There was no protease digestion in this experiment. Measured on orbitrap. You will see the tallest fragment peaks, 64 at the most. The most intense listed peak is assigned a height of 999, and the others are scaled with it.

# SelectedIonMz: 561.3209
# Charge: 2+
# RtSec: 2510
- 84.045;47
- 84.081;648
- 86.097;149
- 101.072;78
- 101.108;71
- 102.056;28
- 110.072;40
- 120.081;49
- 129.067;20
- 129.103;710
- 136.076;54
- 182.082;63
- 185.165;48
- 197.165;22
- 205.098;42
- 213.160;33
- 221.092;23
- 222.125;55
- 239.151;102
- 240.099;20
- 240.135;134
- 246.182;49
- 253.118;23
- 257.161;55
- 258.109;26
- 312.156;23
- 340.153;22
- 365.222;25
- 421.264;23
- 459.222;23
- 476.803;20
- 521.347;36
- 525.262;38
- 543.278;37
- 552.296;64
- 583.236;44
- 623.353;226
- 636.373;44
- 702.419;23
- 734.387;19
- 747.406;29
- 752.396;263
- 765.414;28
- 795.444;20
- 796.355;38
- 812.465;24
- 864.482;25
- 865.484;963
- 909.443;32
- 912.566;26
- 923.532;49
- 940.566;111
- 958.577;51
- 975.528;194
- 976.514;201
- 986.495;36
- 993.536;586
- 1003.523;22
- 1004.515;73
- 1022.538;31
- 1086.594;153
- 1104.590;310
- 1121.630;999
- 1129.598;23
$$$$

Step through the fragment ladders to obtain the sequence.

Since the precursor at m/z 561.3209 has charge 2+, its neutral mass is 1120.627 Da.

With water plus a proton (19.018) as the starting point, the y ladder from the C-terminus reads:
y1 182.082: +163.064 = Y
y2 253.118: +71.036 = A
y ion 623.353: +370.235 = an open gap
y ion 752.396: +129.043 = E
y ion 865.484: +113.088 = L/I
y ion 993.536: +128.052 = Q
Beyond the last y ion, up to the whole peptide (MH+): 128.10 = K

Here is the b series, read from the N-terminus and starting from a proton (1.007):
b2 257.161: +256.154 = tentatively K + Q, order unknown
b ion 940.566: +683.405 = an open gap
Last b -> MH+ - H2O (whole peptide): 163.06 = Y

So far the sequence reads KQLE(370.235 Da)AY, with masses in place of the unread parts. I and L are not distinguished.

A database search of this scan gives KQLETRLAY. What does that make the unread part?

- TRL: calculated 370.233, observed 370.235
Peptide mass: 1120.624 Da (calculated).

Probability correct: 99%
What each peak is:
  84.045 E-18 immonium
  84.081 K-17 immonium
  86.097 L/I immonium
  101.072 Q immonium
  101.108 a1
  102.056 E immonium
  136.076 Y immonium
  182.082 y1
  239.151 b2-18
  240.135 b2-17
  253.118 y2
  257.161 b2
  623.353 y5
  734.387 y6-18
  752.396 y6
  865.484 y7
  912.566 a8
  923.532 b8-17
  940.566 b8
  975.528 y8-18
  976.514 y8-17
  993.536 y8
  1121.630 parent